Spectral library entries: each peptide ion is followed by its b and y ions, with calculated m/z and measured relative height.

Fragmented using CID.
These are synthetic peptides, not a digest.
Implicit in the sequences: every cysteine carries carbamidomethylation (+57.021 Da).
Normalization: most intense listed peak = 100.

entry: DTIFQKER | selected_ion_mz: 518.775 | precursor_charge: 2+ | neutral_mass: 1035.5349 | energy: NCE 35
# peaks
175.119; 10 y1 / 217.082; 8 b2 /
304.162; 13 y2 / 330.166; 7 b3 /
354.195; 22 y5++ / 410.737; 49 y6++ /
432.257; 26 y3 / 461.261; 94 y7++ /
477.234; 5 b4 / 560.315; 43 y4 /
605.293; 2 b5 / 707.383; 100 y5 /
733.388; 1 b6 / 820.468; 14 y6 /
862.430; 8 b7

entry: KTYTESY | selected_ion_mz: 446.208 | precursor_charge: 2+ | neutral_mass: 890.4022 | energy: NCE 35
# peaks
182.081; 54 y1 / 230.150; 8 b2 /
269.113; 55 y2 / 355.671; 8 b6++ /
393.213; 15 b3 / 398.156; 9 y3 /
494.261; 12 b4 / 499.203; 15 y4 /
623.304; 65 b5 / 662.267; 12 y5 /
710.336; 100 b6

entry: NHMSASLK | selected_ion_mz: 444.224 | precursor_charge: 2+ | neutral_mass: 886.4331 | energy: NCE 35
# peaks
147.113; 7 y1 / 252.109; 50 b2 /
383.150; 13 b3 / 387.202; 43 y7++ /
418.266; 47 y4 / 505.298; 27 y5 /
628.251; 7 b6 / 636.339; 100 y6 /
741.335; 7 b7

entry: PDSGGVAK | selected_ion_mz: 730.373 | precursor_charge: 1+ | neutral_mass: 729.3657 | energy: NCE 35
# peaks
213.087; 2 b2 / 218.150; 2 y2 /
300.119; 5 b3 / 317.218; 2 y3 /
357.140; 1 b4 / 374.240; 3 y4 /
414.162; 4 b5 / 431.261; 4 y5 /
513.230; 21 b6 / 518.293; 100 y6 /
584.267; 16 b7 / 633.320; 4 y7

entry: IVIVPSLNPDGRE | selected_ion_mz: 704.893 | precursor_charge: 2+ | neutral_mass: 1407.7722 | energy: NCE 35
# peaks
213.160; 6 b2 / 326.244; 18 b3 /
361.183; 1 y3 / 425.312; 16 b4 /
492.741; 19 y9++ / 542.275; 9 y10++ /
573.263; 8 y5 / 598.817; 6 y11++ /
609.397; 1 b6 / 631.367; 3 b12++ /
648.351; 1 y12++ / 687.306; 10 y6 /
722.481; 2 b7 / 800.390; 2 y7 /
836.524; 5 b8 / 887.422; 2 y8 /
984.474; 100 y9 / 1083.543; 9 y10 /
1196.627; 6 y11

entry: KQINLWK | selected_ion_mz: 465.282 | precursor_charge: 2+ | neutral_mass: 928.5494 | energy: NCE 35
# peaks
147.113; 8 y1 / 257.161; 5 b2 /
333.192; 18 y2 / 370.245; 8 b3 /
392.229; 8 b6++ / 401.235; 5 y6++ /
446.276; 10 y3 / 560.319; 15 y4 /
597.372; 20 b5 / 673.403; 45 y5 /
783.451; 40 b6 / 801.462; 100 y6

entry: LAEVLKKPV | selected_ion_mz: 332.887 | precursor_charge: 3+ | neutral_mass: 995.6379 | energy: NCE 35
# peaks
185.128; 4 b2 / 215.139; 1 y2 /
314.171; 1 b3 / 342.244; 3 y6++ /
406.766; 27 y7++ / 413.239; 1 b4 /
442.284; 100 y8++

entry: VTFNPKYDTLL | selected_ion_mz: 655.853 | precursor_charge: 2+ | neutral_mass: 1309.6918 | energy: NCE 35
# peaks
201.123; 6 b2 / 245.186; 10 y2 /
344.195; 4 b6++ / 346.234; 3 y3 /
348.192; 3 b3 / 376.713; 1 y6++ /
425.727; 1 b7++ / 461.261; 3 y4 /
462.235; 44 b4 / 482.261; 3 y8++ /
483.240; 4 b8++ / 533.764; 27 b9++ /
555.795; 24 y9++ / 559.287; 9 b5 /
590.306; 100 b10++ / 606.319; 13 y10++ /
624.324; 11 y5 / 687.382; 5 b6 /
752.419; 3 y6 / 849.472; 58 y7 /
850.446; 22 b7 / 963.515; 19 y8 /
965.473; 10 b8 / 1066.520; 61 b9 /
1110.583; 22 y9 / 1179.604; 25 b10

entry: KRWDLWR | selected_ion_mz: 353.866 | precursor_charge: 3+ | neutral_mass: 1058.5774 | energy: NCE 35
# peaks
175.119; 5 y1 / 237.645; 5 y3++ /
285.203; 100 b2 / 293.658; 11 b4++ /
361.198; 43 y2 / 388.198; 6 y5++ /
443.240; 2 b6++ / 466.248; 26 y6++ /
471.283; 5 b3 / 474.282; 37 y3 /
589.309; 3 y4 / 775.389; 1 y5

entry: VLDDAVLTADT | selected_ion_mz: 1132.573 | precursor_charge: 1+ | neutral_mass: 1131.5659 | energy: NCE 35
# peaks
443.214; 2 b4 / 514.251; 12 b5 /
520.261; 7 y5 / 613.319; 37 b6 /
619.330; 4 y6 / 690.367; 2 y7 /
726.403; 55 b7 / 827.451; 34 b8 /
898.488; 85 b9 / 920.421; 2 y9 /
1013.515; 100 b10

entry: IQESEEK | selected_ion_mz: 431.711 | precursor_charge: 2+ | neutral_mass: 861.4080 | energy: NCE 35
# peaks
147.113; 8 y1 / 242.150; 34 b2 /
246.619; 6 y4++ / 276.155; 13 y2 /
371.193; 8 b3 / 375.169; 8 y6++ /
405.198; 10 y3 / 492.230; 5 y4 /
587.267; 6 b5 / 621.273; 100 y5 /
749.331; 16 y6